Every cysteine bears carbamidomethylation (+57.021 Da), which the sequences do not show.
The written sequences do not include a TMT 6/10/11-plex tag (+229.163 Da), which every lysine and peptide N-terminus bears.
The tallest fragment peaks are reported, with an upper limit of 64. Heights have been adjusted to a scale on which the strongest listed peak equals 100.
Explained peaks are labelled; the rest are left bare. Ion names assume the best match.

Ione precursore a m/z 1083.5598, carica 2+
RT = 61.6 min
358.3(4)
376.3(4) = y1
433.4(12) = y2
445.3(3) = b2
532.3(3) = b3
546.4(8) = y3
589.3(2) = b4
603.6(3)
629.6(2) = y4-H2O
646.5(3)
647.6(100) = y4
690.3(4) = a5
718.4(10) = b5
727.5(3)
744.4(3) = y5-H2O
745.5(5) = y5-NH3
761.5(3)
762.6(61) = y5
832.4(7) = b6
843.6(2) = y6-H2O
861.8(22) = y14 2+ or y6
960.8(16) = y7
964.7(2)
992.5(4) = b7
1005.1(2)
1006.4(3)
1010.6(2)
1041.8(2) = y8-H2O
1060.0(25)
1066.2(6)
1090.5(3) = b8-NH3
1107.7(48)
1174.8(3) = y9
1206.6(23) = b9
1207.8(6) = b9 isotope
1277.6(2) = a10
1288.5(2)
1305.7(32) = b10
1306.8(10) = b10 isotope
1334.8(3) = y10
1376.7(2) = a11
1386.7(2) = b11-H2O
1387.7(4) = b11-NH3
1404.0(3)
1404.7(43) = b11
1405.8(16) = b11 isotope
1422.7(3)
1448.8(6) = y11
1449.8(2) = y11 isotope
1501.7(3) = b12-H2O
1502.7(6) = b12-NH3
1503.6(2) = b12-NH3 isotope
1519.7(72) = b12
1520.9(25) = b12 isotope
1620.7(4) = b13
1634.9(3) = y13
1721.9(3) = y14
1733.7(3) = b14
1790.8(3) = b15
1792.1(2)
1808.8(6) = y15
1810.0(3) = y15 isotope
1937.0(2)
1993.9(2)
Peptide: QSSGENCDVVVN(+0.98)TLGK
Conf.: 0.99
Calculated mass: 2165.1040 Da
Precursor mass error: +0.5 ppm
Intensity explained: 83%
Backbone bonds with an ion: 14 of 15
Residues the ladder does not order: D8-V9

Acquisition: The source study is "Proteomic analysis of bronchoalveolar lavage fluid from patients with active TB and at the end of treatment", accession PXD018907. Sample species: Homo sapiens. Sample conditions: material: bronchoalveolar lavage fluid supernatant; mixed groups: active TB pretreatment and end of treatment in one TMT set; extract: albumin and IgG depleted, C18 StageTip fractionated peptides; fraction: fraction 3. Proteins were digested with trypsin. Spectra were recorded on Orbitrap Fusion Lumos using CID fragmentation. Fragment masses are of low resolution, good to about 0.5 m/z.